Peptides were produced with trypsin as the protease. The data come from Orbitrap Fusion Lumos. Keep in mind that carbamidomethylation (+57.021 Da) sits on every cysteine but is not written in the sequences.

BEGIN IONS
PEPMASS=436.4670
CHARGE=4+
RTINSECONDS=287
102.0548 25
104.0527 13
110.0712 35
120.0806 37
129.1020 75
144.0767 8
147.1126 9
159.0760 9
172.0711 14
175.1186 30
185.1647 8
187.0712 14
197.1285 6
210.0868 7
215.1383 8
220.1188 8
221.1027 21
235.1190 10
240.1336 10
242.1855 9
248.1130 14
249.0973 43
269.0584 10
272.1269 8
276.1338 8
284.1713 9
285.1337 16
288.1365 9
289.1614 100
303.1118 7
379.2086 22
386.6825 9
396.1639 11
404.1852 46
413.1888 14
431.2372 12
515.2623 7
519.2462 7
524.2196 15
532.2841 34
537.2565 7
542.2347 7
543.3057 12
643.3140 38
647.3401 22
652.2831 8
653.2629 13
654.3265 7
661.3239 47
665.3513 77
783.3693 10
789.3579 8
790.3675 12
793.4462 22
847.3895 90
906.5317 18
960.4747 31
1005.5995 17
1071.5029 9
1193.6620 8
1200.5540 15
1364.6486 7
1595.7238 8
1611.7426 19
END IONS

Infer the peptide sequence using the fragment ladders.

A neutral mass of 1741.839 Da follows from the precursor at m/z 436.4670 with charge 4+.

y-ion ladder, read starting at the C-terminus, from H2O plus a proton (19.018):
y1 175.1186: +156.1008 = R
y2 289.1614: +114.0428 = N
y3 404.1852: +115.0238 = D
y4 532.2841: +128.0989 = K
y5 661.3239: +129.0398 = E
y6 790.3675: +129.0436 = E
y7 847.3895: +57.0220 = G
y8 960.4747: +113.0852 = L/I
y(n) 1364.6486: +404.1739 = an unresolved gap
What remains between the final y ion and the whole peptide (MH+)? 378.20 = an unresolved gap

The b ions, taken from the N-terminus, build up from a proton (1.007):
b(n) 379.2086: +378.2013 = an unresolved gap
b(n) 654.3265: +275.1179 = a gap, perhaps F + Q, or K + M(+15.99)
b(n) 783.3693: +129.0428 = E

Putting the steps together: [378.2013 Da][275.1179 Da]ELGEEKDNR. This is not a full sequence. L = Leu or Ile.

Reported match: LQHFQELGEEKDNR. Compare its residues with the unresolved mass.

378.2013 Da is LQH, whose residues add up to 378.202.
275.1179 Da is FQ, whose residues add up to 275.127.
The whole peptide comes to 1741.838 Da, against 1741.839 measured.

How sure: 99%
What each peak is: 102.05 is imm E | 110.07 is imm H | 120.08 is imm F | 159.08 is int(GE-CO) | 175.12 is y1 | 187.07 is int(GE) | 276.13 is int(FQ) | 285.13 is int(HF) | 289.16 is y2 | 379.21 is b3 | 386.68 is y6-H2O++ | 404.19 is y3 | 515.26 is y4-NH3 | 532.28 is y4 | 542.23 is int(HFQE) | 643.31 is y5-H2O | 654.33 is b5 | 661.32 is y5 | 783.37 is b6 | 790.37 is y6 | 847.39 is y7 | 960.47 is y8 | 1071.50 is y9-H2O | 1200.55 is y10-NH3 | 1364.65 is y11 | 1611.74 is y13-H2O